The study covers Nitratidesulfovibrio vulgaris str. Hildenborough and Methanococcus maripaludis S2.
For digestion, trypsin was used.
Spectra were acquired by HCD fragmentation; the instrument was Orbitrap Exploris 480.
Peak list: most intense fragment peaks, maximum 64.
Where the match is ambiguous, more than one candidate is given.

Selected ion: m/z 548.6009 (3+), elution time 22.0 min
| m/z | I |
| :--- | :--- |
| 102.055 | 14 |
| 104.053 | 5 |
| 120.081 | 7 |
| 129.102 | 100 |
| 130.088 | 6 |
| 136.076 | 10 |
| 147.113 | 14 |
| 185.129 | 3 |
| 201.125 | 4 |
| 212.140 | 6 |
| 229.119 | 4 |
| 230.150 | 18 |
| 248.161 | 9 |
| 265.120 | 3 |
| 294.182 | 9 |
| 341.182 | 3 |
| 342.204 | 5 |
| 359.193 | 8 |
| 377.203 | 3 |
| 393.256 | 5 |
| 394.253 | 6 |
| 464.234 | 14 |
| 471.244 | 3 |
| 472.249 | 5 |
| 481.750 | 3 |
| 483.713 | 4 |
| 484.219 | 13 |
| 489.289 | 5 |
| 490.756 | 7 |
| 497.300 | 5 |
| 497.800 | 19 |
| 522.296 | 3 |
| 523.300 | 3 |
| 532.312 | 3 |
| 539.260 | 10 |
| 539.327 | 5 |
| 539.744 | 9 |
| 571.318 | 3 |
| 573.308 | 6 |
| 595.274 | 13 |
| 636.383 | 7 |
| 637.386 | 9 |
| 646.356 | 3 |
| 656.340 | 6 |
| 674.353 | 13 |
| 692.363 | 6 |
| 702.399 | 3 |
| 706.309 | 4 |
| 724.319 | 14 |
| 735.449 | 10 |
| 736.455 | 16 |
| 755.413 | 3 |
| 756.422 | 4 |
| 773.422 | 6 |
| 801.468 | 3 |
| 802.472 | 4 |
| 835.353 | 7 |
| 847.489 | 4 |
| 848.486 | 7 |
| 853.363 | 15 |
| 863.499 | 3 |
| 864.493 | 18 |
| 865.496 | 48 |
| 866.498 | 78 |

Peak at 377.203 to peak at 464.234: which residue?
The residue mass of serine (S) is 87.032, which matches the gap of 87.031.

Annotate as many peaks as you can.
y1-H2O: 129.102
y2-H2O: 230.150
y7: 853.363
y1: 147.113
a1: 102.055
y4: 464.234
y6: 724.319
y5: 595.274
b6-H2O: 674.353
Y immonium: 136.076
y2: 248.161
y3-H2O: 359.193
y7-H2O: 835.353
b5-H2O: 573.308
b7-H2O: 773.422
b6: 692.363
y1-NH3: 130.088
M immonium: 104.053
y6-H2O: 706.309
y3: 377.203

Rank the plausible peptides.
{"EGIKYTVEEMSETK": "near certain, 99%"}

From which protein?
Lactaldehyde dehydrogenase (MMP1487, Q6LX65, Methanococcus maripaludis), residues 445 to 458.